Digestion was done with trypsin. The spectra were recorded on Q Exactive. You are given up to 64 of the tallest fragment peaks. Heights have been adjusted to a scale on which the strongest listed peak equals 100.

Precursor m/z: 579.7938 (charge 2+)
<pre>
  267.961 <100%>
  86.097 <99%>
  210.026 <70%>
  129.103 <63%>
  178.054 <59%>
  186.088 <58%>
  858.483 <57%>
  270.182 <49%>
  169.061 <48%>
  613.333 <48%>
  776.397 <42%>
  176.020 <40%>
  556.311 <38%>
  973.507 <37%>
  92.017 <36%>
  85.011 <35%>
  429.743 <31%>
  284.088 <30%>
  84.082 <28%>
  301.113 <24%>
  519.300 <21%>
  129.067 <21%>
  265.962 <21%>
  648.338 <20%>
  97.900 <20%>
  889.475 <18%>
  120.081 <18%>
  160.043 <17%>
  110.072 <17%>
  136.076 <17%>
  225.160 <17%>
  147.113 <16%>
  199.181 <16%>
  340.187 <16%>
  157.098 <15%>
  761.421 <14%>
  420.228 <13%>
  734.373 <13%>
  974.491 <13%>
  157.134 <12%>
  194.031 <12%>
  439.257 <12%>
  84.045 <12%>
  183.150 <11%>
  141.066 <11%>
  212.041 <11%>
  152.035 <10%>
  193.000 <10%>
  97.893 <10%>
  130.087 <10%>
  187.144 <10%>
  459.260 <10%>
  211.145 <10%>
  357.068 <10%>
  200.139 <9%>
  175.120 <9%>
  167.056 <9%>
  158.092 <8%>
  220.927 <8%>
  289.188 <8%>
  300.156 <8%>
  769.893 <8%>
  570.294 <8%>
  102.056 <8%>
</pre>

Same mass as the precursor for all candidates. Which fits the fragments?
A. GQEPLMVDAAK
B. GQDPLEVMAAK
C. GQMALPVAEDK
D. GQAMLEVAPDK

It's B: GQDPLEVMAAK. Ion matches (b and y): 4 for A, 11 for B, 3 for C and 3 for D.

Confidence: 0.99
Peak identities: 86.097 imm. L/I; 129.103 y1-H2O; 186.088 b2; 858.483 y8; 169.061 b2-NH3; 973.507 y9; 429.743 y8^2; 284.088 b3-NH3; 84.082 imm. K-NH3; 301.113 b3; 519.300 y5; 648.338 y6; 147.113 y1; 340.187 int PLE; 761.421 y7; 420.228 y4; 439.257 int PLEV; 84.045 imm. E-H2O; 130.087 y1-NH3; 200.139 y2-H2O; 158.092 a2; 289.188 y3; 570.294 int PLEVM; 102.056 imm. E